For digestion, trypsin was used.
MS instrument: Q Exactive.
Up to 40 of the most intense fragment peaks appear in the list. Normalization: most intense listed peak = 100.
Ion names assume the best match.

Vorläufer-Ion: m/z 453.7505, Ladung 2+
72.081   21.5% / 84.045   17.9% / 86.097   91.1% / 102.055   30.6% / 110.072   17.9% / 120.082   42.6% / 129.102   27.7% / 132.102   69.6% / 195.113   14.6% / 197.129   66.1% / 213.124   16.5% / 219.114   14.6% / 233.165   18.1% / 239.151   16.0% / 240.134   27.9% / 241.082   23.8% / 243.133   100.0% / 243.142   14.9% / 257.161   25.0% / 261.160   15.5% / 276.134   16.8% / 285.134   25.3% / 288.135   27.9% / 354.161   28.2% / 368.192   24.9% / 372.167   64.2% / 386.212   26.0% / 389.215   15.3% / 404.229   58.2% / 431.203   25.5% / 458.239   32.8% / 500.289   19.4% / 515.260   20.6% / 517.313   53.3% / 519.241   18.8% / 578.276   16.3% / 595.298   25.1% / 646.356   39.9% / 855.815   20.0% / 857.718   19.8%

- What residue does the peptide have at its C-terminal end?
  L/I = leucine or isoleucine.

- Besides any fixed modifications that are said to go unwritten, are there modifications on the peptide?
  No.

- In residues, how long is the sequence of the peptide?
  7 amino acid residues.

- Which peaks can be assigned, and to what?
  84.045 imm. E-H2O; 86.097 imm. L/I; 102.055 imm. E; 120.082 imm. F; 132.102 y1; 233.165 int. FL-CO; 239.151 b2-H2O; 240.134 b2-NH3; 243.133 y2-H2O; 257.161 b2; 261.160 int. FL; 276.134 int. QF; 404.229 b3; 500.289 b4-NH3; 517.313 b4; 519.241 int. FLEE; 646.356 b5

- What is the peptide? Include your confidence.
  KQFLEEL
How sure: secure, 98%